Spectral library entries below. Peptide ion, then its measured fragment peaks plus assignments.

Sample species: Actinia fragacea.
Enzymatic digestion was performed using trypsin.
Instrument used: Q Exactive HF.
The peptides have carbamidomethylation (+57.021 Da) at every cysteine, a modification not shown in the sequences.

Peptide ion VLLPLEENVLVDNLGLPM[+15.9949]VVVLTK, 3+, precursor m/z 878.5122
[213.16,100] <b2>
[902.53,87] <y8>
[1072.64,55] <y10>
[1007.57,45] <b9>
[838.54,45] <y8-CH4SO>
[451.77,42] <y8++>
[185.16,42] <a2>
[795.42,27]
[443.23,24] <internal PM[+15.9949]VV>
[682.34,23] <internal PLEENV>
[344.16,22] <internal PM[+15.9949]V>
[120.08,20]
[326.24,19] <b3>
[147.11,18] <y1>
[1120.66,17] <b10>
[908.50,16] <b8>
[136.08,16]
[361.24,15] <y3>
[1008.64,15] <y10-CH4SO>
[230.08,15] <internal DN>
[618.83,15]
[894.49,14]
[469.23,14] <internal PLEE>
[460.31,14] <y4>
[542.30,13] <internal PM[+15.9949]VVV>
[248.16,12] <y2>
[655.38,12] <internal PM[+15.9949]VVVL>
[245.10,12] <internal PM[+15.9949]>
[452.22,11]
[340.19,11] <internal PLE>
[451.22,11]
[1236.64,11]
[559.38,10] <y5>
[1123.56,9]
[1008.56,9]
[583.27,9] <internal PLEEN>
[183.15,9]
[159.09,9]
[199.11,8]
[329.14,8] <internal VDN>
ID confidence: confident, 99%